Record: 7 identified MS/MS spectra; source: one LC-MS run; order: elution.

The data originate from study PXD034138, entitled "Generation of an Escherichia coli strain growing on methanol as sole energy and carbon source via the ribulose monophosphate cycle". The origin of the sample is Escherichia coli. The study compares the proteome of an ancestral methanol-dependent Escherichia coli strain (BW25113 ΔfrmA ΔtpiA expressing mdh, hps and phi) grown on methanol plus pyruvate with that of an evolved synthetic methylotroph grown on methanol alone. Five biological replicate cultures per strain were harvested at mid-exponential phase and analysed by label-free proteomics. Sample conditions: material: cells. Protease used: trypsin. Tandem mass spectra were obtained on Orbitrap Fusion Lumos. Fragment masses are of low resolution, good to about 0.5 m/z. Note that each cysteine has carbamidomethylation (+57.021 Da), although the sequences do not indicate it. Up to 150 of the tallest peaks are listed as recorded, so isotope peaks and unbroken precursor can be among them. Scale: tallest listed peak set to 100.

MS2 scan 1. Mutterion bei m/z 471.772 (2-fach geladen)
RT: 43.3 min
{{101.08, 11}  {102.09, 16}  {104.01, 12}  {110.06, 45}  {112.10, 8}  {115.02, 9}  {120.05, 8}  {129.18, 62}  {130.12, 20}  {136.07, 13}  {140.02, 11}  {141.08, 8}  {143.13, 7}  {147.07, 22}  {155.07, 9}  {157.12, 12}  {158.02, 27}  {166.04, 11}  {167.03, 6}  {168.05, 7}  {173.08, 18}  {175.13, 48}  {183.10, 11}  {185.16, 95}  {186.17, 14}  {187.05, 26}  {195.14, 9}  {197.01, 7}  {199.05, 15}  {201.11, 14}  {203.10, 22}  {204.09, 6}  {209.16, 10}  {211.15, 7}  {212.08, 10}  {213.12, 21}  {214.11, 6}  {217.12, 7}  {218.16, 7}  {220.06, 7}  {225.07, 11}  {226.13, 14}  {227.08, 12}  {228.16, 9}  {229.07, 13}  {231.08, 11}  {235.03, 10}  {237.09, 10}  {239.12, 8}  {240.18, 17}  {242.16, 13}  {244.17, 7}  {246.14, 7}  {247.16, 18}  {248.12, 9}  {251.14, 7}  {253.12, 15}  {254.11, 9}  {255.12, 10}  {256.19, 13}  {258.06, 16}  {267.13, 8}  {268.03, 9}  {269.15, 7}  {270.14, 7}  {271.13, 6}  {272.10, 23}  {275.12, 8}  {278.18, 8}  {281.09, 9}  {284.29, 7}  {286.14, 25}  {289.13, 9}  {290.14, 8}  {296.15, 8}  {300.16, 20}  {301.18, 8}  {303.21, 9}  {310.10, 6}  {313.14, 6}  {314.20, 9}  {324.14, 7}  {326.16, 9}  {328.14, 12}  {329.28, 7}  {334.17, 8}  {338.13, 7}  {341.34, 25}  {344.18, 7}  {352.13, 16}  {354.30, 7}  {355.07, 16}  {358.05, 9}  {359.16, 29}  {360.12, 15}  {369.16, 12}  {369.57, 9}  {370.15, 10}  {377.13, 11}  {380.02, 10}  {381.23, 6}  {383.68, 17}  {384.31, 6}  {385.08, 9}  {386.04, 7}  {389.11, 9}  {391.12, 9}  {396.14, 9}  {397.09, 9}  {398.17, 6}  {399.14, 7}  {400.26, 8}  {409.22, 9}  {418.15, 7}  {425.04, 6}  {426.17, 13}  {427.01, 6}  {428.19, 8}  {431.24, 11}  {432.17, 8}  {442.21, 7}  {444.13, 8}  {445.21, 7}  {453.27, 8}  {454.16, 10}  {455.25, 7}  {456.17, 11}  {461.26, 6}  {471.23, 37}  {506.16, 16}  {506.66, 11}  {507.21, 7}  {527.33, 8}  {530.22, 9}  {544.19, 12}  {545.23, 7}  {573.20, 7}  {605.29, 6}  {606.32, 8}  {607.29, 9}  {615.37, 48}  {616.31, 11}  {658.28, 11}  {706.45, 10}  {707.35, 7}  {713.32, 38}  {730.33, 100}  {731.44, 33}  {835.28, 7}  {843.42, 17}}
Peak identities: {"157.12": "y1-H2O", "158.02": "y1-NH3", "175.13": "y1", "185.16": "a2", "195.14": "b2-H2O", "213.12": "b2", "286.14": "y2-NH3", "300.16": "a3", "303.21": "y2", "310.10": "b3-H2O", "328.14": "b3", "399.14": "b4", "431.24": "y3", "527.33": "y4-NH3", "544.19": "y4", "615.37": "y5", "616.31": "y5 isotope", "713.32": "y6-NH3", "730.33": "y6", "731.44": "y6 isotope", "843.42": "y7"}
Possible sequences:
1) VIDALQQR 0.99
Cleavages seen: 7 of 7

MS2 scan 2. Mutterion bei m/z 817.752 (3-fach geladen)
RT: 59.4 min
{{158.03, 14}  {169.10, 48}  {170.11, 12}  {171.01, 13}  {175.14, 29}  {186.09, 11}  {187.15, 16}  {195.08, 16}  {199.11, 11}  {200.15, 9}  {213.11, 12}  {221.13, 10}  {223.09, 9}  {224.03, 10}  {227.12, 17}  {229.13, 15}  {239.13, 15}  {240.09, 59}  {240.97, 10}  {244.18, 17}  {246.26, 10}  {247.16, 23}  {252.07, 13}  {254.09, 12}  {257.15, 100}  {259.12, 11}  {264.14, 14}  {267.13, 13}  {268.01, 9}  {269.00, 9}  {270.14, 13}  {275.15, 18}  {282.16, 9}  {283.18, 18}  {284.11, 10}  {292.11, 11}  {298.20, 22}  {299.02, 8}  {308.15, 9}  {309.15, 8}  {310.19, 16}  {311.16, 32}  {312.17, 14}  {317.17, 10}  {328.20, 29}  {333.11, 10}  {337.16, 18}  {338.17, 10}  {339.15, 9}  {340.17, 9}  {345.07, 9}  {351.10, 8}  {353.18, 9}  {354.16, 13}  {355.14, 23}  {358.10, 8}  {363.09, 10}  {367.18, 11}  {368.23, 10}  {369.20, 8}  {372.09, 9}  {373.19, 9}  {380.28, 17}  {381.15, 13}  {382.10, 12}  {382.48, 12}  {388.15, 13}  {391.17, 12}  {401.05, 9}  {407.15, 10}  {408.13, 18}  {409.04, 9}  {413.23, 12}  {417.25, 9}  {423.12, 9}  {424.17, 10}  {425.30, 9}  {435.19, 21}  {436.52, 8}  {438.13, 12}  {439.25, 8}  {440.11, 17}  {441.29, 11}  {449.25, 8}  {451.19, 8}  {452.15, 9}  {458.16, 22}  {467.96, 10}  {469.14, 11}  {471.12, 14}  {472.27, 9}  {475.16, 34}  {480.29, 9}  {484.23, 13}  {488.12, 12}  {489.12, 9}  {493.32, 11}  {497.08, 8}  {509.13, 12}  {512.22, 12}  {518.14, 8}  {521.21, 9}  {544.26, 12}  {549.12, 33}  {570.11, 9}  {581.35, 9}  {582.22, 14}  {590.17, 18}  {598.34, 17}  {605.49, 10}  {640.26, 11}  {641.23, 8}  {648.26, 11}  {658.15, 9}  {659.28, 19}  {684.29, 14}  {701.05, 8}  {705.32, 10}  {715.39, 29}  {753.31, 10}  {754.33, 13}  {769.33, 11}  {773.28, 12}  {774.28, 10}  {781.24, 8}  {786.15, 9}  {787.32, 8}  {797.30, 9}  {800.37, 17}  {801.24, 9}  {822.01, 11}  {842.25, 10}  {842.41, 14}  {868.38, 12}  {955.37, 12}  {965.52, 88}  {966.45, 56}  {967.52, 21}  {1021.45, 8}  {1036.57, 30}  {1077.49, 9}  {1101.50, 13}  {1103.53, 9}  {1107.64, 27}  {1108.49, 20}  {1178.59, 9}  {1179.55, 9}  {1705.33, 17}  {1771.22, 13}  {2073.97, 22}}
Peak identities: {"229.13": "a3", "239.13": "b3-H2O", "240.09": "b3-NH3", "257.15": "b3", "275.15": "y2", "388.15": "y3", "715.39": "y6", "1077.49": "y9"}
Possible sequences:
1) GAQYPAEHNVGHLYKAPETLQK 0.90
Cleavages seen: 5 of 21

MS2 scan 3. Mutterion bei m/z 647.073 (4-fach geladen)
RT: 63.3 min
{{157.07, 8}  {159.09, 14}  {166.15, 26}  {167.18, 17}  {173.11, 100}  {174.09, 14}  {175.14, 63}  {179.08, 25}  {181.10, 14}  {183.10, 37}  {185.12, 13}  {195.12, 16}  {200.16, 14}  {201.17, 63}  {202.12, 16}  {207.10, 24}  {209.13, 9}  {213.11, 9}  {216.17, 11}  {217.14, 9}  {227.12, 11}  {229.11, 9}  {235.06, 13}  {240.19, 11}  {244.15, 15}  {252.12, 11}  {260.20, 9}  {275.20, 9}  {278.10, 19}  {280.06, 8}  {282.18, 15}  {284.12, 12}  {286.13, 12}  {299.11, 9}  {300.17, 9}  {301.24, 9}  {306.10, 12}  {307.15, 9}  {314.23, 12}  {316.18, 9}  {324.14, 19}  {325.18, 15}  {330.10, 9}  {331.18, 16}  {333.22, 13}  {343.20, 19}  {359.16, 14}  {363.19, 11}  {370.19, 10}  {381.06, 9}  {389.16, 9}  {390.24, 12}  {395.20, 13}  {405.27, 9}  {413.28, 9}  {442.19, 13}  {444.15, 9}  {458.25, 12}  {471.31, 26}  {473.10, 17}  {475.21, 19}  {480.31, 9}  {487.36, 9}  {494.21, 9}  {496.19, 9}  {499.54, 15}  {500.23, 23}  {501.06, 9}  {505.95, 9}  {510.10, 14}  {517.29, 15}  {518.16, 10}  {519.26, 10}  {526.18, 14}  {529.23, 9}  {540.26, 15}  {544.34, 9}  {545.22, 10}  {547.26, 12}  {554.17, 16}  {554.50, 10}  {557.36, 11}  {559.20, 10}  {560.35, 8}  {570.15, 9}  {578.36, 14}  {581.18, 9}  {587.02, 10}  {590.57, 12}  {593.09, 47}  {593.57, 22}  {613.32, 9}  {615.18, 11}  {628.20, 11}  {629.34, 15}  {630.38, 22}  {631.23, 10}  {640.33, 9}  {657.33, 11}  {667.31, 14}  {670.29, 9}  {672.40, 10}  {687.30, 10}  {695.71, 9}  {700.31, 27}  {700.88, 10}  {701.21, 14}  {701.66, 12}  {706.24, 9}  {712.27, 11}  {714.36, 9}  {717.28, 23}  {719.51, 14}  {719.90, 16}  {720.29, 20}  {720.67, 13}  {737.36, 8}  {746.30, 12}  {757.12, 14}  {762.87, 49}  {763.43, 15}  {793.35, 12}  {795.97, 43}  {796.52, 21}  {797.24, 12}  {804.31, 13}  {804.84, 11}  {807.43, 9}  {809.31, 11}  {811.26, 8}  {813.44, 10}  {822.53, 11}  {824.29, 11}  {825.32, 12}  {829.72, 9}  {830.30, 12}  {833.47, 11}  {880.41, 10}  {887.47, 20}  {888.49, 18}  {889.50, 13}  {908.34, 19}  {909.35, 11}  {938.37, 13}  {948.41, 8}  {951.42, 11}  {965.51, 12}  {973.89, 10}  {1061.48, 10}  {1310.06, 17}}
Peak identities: {"173.11": "a2", "175.14": "y1", "183.10": "b2-H2O", "201.17": "b2", "300.17": "b3", "331.18": "y2", "517.29": "y4", "593.09": "y15^3+", "630.38": "y5", "631.23": "y5 isotope", "717.28": "y6", "762.87": "y20^3+", "795.97": "y21^3+", "809.31": "b8", "938.37": "b9"}
Possible sequences:
1) VTVEGHADERGTPEYNISLGERR 0.99
Cleavages seen: 9 of 22

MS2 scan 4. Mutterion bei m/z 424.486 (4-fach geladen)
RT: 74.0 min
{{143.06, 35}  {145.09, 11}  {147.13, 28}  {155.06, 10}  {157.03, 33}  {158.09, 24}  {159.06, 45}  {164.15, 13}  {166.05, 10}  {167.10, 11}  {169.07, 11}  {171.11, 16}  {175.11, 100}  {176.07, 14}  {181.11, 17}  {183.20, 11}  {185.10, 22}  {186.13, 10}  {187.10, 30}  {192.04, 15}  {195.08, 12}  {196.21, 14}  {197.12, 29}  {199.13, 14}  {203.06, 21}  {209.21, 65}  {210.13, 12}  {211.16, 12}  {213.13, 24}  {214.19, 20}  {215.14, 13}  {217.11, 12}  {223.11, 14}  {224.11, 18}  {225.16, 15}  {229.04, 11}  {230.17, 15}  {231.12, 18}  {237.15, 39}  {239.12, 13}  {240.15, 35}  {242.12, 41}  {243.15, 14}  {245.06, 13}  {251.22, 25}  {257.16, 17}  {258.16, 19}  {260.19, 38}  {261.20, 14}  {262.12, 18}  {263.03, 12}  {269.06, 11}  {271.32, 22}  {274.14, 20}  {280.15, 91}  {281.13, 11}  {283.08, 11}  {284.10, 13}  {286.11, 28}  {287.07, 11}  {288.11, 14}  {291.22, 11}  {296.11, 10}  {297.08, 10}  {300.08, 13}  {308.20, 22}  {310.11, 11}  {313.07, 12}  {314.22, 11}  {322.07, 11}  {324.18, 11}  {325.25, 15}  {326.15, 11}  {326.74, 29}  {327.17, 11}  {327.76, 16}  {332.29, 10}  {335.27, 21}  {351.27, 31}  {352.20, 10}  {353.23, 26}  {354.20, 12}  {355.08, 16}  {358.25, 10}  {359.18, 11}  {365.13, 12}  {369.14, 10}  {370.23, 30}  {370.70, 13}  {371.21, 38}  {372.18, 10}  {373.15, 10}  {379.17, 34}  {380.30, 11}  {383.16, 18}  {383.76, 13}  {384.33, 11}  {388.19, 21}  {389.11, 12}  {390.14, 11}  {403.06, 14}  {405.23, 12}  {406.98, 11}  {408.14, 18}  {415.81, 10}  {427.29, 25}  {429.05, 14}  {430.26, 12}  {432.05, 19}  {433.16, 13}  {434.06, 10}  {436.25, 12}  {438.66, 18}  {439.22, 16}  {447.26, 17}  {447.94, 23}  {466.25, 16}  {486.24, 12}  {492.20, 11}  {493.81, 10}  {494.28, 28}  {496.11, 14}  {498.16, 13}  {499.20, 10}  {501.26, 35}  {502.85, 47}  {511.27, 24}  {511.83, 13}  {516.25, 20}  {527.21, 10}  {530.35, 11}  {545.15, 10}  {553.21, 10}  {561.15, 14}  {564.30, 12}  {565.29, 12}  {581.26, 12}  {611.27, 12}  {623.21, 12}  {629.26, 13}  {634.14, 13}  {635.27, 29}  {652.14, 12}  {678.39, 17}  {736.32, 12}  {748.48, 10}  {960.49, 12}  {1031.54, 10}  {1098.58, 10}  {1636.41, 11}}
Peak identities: {"143.06": "a2", "147.13": "y1", "159.06": "immonium W", "171.11": "b2", "224.11": "b3-H2O", "242.12": "b3", "260.19": "y2", "370.23": "y3-H2O", "371.21": "y3-NH3", "372.18": "y3-NH3 isotope", "379.17": "b4", "380.30": "b4 isotope", "388.19": "y3", "501.26": "y4", "516.25": "y9^2+", "1031.54": "y9"}
Possible sequences:
1) VAAHVWSADEKLQLK 0.95
Cleavages seen: 8 of 14

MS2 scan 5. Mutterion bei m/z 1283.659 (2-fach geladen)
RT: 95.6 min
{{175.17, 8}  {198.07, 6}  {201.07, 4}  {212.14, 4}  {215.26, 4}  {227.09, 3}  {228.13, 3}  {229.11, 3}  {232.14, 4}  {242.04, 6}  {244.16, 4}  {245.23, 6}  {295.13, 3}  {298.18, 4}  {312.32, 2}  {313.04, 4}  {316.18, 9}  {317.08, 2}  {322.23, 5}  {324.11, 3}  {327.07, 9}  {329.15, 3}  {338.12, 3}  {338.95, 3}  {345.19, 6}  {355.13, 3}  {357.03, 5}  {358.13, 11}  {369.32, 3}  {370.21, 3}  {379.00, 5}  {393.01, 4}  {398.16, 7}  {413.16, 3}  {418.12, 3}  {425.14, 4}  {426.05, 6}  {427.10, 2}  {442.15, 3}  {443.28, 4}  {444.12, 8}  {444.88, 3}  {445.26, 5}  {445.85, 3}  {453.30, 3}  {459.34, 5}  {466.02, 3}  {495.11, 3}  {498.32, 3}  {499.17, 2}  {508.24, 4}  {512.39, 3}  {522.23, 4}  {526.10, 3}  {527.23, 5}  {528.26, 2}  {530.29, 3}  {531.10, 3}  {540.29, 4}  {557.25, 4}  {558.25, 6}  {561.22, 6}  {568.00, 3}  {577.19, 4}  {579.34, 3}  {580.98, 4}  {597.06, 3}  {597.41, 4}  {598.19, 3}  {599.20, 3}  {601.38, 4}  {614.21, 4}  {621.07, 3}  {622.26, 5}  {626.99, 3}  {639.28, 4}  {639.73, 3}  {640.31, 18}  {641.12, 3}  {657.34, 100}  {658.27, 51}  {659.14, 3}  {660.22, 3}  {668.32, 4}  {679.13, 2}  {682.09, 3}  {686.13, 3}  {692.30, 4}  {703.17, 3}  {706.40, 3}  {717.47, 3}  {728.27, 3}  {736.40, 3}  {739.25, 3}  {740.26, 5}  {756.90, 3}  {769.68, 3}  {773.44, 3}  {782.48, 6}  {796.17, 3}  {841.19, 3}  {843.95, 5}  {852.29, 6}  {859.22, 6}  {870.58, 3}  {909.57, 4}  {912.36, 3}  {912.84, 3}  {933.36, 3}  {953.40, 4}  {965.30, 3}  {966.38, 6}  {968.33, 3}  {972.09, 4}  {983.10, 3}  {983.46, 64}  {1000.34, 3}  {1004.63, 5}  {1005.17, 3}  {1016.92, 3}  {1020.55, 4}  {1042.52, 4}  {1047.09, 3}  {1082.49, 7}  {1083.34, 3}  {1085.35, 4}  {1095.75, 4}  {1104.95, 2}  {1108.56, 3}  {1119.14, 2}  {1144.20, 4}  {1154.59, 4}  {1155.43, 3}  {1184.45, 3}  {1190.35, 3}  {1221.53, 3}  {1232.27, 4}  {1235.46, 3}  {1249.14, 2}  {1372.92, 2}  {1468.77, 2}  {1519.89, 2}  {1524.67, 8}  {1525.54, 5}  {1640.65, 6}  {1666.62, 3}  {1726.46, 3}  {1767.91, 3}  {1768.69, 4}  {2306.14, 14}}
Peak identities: {"175.17": "y1", "232.14": "y2", "327.07": "y3-H2O", "329.15": "b3", "345.19": "y3", "459.34": "y4", "540.29": "b5-NH3", "557.25": "b5", "639.28": "y6-H2O", "640.31": "y6-NH3", "641.12": "y6-NH3 isotope", "657.34": "y6", "658.27": "y6 isotope", "668.32": "b6-H2O", "782.48": "b7-NH3", "909.57": "b8-H2O", "983.46": "y9", "1042.52": "b9", "1524.67": "y15", "1525.54": "y15 isotope", "1767.91": "y17"}
Possible sequences:
1) IKSLDELQDGSQVAVPNDPTNLGR 0.98
Cleavages seen: 10 of 23

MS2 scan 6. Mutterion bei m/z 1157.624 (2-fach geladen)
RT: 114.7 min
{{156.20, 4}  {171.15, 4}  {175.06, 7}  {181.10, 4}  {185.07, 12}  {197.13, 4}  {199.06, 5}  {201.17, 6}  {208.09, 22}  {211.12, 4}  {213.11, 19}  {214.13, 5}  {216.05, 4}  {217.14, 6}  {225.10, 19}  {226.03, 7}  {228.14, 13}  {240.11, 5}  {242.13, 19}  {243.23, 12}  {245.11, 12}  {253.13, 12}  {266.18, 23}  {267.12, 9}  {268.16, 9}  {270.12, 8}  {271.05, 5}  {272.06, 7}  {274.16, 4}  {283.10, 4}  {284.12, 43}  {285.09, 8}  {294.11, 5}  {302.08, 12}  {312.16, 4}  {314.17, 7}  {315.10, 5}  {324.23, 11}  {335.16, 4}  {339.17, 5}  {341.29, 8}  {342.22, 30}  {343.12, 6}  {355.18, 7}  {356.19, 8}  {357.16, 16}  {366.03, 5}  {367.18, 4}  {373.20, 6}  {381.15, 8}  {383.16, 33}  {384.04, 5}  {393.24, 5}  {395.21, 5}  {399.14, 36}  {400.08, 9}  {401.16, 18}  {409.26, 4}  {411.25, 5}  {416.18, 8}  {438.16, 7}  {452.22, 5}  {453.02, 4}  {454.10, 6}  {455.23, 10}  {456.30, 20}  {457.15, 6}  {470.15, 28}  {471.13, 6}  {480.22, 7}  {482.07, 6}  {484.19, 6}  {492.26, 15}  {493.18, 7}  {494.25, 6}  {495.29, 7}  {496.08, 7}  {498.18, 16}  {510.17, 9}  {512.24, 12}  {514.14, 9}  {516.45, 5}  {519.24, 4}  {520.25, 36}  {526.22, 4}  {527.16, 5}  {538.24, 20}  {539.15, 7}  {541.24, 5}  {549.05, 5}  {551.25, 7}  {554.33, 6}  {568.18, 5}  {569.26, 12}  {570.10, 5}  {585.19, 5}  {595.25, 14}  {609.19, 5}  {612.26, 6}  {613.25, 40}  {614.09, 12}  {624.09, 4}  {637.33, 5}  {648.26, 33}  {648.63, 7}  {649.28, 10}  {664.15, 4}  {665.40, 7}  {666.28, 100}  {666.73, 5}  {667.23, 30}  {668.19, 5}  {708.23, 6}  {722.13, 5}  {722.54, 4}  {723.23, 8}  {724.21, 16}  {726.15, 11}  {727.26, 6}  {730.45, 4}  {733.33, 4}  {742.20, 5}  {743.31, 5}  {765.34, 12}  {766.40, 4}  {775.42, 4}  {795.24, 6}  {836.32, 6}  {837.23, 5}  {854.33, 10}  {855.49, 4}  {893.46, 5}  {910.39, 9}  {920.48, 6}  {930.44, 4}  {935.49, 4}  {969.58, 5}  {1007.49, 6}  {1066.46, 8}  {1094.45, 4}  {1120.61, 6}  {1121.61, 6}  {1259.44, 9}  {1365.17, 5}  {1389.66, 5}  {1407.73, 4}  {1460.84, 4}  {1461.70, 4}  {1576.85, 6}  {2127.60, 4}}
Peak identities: {"225.10": "b2-NH3", "242.13": "b2", "266.18": "y2-H2O", "284.12": "y2", "339.17": "b3", "381.15": "y3-H2O", "399.14": "y3", "400.08": "y3 isotope", "454.10": "b4", "495.29": "y4-NH3", "512.24": "y4", "551.25": "y5-H2O", "569.26": "y5", "570.10": "y5 isotope", "612.26": "a6", "648.26": "y6-H2O", "666.28": "y6", "765.34": "y7", "766.40": "y7 isotope", "836.32": "b8-H2O", "854.33": "b8", "855.49": "b8 isotope", "893.46": "y8", "1007.49": "y9", "1120.61": "y10", "1460.84": "y13", "1461.70": "y13 isotope"}
Possible sequences:
1) LQPDEGVDIQVLNKVPGLDHK 0.99
Cleavages seen: 13 of 20

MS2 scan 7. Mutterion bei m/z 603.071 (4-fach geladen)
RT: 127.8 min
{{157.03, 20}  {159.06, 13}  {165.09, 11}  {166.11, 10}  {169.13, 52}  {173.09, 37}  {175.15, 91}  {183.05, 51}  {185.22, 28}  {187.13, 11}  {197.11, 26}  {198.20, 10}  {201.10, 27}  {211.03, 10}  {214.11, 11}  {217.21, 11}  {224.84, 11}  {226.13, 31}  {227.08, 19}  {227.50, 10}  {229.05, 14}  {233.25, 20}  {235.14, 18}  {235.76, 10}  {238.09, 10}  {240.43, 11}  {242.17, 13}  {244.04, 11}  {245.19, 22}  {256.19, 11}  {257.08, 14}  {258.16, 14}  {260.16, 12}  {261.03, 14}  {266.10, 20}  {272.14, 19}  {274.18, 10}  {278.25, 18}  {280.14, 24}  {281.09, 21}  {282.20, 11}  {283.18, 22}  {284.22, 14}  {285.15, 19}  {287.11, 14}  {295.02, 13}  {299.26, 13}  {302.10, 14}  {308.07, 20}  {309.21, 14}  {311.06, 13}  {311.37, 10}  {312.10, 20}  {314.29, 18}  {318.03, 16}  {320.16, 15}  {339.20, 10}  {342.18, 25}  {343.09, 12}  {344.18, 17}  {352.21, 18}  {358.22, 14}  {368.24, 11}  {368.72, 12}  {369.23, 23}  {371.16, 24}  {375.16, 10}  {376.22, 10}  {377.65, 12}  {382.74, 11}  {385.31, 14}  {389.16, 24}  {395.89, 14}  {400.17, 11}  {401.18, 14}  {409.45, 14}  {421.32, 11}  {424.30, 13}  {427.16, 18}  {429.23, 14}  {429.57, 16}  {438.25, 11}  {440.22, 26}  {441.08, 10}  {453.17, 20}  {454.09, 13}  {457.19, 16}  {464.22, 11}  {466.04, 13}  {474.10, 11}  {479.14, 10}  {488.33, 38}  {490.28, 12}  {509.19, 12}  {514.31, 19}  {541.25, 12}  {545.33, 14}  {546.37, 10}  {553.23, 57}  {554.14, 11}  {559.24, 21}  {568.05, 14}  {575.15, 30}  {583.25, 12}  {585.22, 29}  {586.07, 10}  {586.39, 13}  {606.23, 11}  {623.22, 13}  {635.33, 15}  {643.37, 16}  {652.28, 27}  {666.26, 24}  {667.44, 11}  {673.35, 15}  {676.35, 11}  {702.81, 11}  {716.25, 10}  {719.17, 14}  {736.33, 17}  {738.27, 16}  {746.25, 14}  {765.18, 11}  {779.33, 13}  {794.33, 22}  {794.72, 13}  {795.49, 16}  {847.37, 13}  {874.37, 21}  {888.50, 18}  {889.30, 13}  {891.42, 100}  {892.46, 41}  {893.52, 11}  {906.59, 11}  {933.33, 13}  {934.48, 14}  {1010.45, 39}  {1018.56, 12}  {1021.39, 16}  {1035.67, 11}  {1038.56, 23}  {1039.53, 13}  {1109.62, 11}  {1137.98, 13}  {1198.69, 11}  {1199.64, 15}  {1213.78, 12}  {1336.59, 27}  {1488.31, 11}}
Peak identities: {"173.09": "a2", "175.15": "y1", "183.05": "b2-H2O", "201.10": "b2", "312.10": "y2 or b3-NH3", "440.22": "y3", "441.08": "y3 isotope", "514.31": "b5", "553.23": "y4", "554.14": "y4 isotope", "666.26": "y5", "667.44": "y5 isotope", "673.35": "y10^2+", "794.33": "y6", "891.42": "y7", "892.46": "y7 isotope", "1038.56": "y8", "1039.53": "y8 isotope", "1198.69": "y9"}
Possible sequences:
1) EAQGQRLPALFCFPQILQHR 0.99
Cleavages seen: 11 of 19